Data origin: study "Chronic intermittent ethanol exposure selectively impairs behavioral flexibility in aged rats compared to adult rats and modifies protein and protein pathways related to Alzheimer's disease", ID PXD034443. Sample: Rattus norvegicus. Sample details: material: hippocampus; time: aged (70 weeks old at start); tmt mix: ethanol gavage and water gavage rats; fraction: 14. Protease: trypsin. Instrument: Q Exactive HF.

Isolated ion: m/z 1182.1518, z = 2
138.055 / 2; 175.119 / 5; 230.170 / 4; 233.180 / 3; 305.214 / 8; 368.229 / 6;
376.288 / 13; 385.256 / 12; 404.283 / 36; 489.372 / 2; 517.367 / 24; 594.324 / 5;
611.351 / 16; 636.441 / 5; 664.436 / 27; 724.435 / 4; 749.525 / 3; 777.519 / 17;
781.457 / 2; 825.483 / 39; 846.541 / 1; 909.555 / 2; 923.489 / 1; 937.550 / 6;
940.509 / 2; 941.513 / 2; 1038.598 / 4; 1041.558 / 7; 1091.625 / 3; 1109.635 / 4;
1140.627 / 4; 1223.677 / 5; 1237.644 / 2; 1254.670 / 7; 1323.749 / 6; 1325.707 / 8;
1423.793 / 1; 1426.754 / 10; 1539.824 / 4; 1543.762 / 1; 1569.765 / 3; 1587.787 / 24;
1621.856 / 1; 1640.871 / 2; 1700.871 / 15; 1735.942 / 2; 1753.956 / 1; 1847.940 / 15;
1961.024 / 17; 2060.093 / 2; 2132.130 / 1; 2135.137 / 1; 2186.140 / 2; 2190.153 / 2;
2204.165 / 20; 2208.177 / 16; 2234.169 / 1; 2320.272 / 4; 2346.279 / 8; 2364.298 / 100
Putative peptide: [TMTpro]-VLFIC[Carbamidomethyl]TANVTDTIPEPLR (prob. 0.99)
Formula: C100[13C]7H176N24[15N]2O31S | Calculated mass: 2362.2891 Da | Precursor error: -0.0 ppm | Matched intensity: 56% | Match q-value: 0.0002 | Species: Rattus norvegicus | Neutral mass: 2362.289 Da | Stretches of unproven order: P14-E15, P16-L17
Interpreted peaks:
138.055 / 2 "unassigned"; 175.119 / 5 "y1"; 230.170 / 4 "unassigned"; 233.180 / 3 "unassigned"; 305.214 / 8 "tag ion"; 368.229 / 6 "y3-17";
376.288 / 13 "a1"; 385.256 / 12 "y3"; 404.283 / 36 "b1"; 489.372 / 2 "a2"; 517.367 / 24 "b2"; 594.324 / 5 "y5-17";
611.351 / 16 "y5"; 636.441 / 5 "a3"; 664.436 / 27 "b3"; 724.435 / 4 "y6"; 749.525 / 3 "a4"; 777.519 / 17 "b4";
781.457 / 2 "unassigned"; 825.483 / 39 "y7"; 846.541 / 1 "unassigned"; 909.555 / 2 "a5"; 923.489 / 1 "y8-17"; 937.550 / 6 "b5";
940.509 / 2 "y8"; 941.513 / 2 "unassigned"; 1038.598 / 4 "b6"; 1041.558 / 7 "y9"; 1091.625 / 3 "b7-18"; 1109.635 / 4 "b7";
1140.627 / 4 "y10"; 1223.677 / 5 "b8"; 1237.644 / 2 "y11-17"; 1254.670 / 7 "y11"; 1323.749 / 6 "unassigned"; 1325.707 / 8 "y12";
1423.793 / 1 "b10"; 1426.754 / 10 "y13"; 1539.824 / 4 "unassigned"; 1543.762 / 1 "unassigned"; 1569.765 / 3 "y14-17"; 1587.787 / 24 "unassigned";
1621.856 / 1 "b12-18"; 1640.871 / 2 "unassigned"; 1700.871 / 15 "unassigned"; 1735.942 / 2 "unassigned"; 1753.956 / 1 "unassigned"; 1847.940 / 15 "unassigned";
1961.024 / 17 "b15-18"; 2060.093 / 2 "unassigned"; 2132.130 / 1 "unassigned"; 2135.137 / 1 "unassigned"; 2186.140 / 2 "unassigned"; 2190.153 / 2 "unassigned";
2204.165 / 20 "unassigned"; 2208.177 / 16 "unassigned"; 2234.169 / 1 "unassigned"; 2320.272 / 4 "unassigned"; 2346.279 / 8 "unassigned"; 2364.298 / 100 "unassigned"